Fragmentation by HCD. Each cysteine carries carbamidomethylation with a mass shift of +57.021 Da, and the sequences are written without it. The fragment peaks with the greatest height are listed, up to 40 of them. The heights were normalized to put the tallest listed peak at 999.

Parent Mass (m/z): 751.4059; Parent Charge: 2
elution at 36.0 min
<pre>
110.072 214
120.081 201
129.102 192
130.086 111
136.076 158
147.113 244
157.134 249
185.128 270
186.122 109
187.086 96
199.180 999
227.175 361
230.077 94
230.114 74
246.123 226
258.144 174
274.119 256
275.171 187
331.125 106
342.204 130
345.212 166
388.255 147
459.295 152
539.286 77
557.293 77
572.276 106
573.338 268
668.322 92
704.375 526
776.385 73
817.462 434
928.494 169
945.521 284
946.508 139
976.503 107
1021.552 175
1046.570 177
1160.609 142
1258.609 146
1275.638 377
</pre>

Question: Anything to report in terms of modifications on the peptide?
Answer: No, none to report.

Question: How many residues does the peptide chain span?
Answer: Peptide length = 13 residues.

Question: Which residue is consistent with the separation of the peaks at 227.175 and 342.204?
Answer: The match is aspartate (D): gap 115.029, residue mass 115.027.

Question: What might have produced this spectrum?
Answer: LLDNTQIMNALQK
P(correct): 0.99
Runners-up: -

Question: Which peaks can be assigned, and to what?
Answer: 199.180 is a(2), 704.375 is y(6), 817.462 is y(7), 1275.638 is y(11), 227.175 is b(2), 945.521 is y(8), 185.128 is internal-AL, 573.338 is y(5), 157.134 is internal-AL-CO, 147.113 is y(1), 129.102 is y(1)-H2O, 275.171 is y(2), 1046.570 is y(9), 258.144 is y(2)-NH3, 928.494 is y(8)-NH3, 459.295 is y(4), 388.255 is y(3), 1258.609 is y(11)-NH3, 1160.609 is y(10), 342.204 is b(3), 130.086 is y(1)-NH3, 331.125 is internal-DNT, 230.077 is internal-DN, 668.322 is b(6)-NH3, 557.293 is b(5), 539.286 is b(5)-H2O, 230.114 is internal-TQ